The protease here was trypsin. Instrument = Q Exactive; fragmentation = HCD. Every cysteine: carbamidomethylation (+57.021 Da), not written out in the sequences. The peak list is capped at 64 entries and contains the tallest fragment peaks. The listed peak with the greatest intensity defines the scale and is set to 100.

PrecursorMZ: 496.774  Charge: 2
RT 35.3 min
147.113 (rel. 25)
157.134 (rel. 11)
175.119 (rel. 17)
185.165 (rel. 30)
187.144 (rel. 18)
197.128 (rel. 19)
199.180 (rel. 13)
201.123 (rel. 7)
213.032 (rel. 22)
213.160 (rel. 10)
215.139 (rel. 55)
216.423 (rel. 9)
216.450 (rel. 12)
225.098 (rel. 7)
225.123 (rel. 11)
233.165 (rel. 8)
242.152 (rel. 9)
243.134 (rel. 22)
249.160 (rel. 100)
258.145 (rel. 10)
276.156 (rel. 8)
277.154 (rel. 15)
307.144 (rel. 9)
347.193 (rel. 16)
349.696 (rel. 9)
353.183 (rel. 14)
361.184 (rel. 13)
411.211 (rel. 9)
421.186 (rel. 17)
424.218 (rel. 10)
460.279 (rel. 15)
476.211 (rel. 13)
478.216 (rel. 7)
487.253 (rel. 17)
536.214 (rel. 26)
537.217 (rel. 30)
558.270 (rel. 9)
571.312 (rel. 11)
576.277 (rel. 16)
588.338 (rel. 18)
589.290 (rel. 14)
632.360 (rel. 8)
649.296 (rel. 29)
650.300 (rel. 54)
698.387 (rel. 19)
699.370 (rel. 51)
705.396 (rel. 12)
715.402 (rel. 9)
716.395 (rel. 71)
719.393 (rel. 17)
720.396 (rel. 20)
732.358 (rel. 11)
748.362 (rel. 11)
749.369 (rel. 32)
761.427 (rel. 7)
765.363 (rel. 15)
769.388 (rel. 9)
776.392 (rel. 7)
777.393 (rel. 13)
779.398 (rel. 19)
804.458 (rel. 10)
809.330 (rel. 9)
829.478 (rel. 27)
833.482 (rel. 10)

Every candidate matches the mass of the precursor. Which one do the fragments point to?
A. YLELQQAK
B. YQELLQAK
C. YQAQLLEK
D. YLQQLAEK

Candidate D. b and y ions matched in the spectrum: 4 for A, 2 for B, 3 for C and 8 for D.

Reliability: 0.99
Explained peaks:
249.16,a2
716.40,y6
829.48,y7
147.11,y1
698.39,y6-H2O
588.34,y5
347.19,y3
277.15,b2
460.28,y4
571.31,y5-NH3
258.15,y2-H2O
349.70,y6-H2O++
276.16,y2